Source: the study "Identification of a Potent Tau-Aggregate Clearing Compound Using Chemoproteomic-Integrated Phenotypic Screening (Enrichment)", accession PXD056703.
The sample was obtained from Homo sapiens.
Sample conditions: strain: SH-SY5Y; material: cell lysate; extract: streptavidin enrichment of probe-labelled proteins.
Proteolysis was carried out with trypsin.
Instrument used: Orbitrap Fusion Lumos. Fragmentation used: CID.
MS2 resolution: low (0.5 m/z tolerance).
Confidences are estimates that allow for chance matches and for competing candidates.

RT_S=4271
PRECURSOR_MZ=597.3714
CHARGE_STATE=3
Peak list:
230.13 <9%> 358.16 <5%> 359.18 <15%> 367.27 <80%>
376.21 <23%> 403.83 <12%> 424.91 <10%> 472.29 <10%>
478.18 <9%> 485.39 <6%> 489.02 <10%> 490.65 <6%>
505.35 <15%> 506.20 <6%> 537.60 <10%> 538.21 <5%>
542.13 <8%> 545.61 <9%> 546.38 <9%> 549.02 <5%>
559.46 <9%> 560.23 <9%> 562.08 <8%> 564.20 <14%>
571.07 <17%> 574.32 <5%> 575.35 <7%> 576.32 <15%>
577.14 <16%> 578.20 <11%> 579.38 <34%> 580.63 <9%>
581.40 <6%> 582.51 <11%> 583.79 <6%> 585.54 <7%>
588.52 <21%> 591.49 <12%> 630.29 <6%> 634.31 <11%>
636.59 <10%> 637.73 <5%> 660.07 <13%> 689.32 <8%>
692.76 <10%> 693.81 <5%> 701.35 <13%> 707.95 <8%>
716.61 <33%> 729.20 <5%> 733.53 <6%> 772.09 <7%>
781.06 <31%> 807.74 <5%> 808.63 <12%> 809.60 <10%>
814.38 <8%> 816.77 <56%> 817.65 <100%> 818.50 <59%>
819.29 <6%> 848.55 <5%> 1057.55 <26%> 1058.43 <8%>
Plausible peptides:
1. (tmt)-ELSAALQDK(tmt)K(tmt) (0.99)
Mods: a TMT 6/10/11-plex tag on the N-terminus, a TMT 6/10/11-plex tag on K9 and a TMT 6/10/11-plex tag on K10
Chemical formula: C71[13C]12H143N16[15N]3O23
Theoretical neutral mass: 1789.0918 Da
Mass error: +0.3 ppm
Intensity explained: 32%
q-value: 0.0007
Protein: Nuclear mitotic apparatus protein 1 (NUMA1, Q14980)
Protein's organism: Homo sapiens
Observed mass: 1789.092 Da
Peak annotations:
- 359.18: b1
- 367.27: y2 2+
- 376.21: y1
- 424.91: y3 2+
- 472.29: b2
- 478.18: y9 3+
- 489.02: y4 2+
- 545.61: y5 2+
- 559.46: b3
- 591.49: precursor-H2O 3+
- 630.29: b4
- 660.07: y8 2+
- 701.35: b5
- 716.61: y9 2+
- 733.53: y2
- 814.38: b6
- 848.55: y3
- 1057.55: b8
- 1058.43: b8 M+1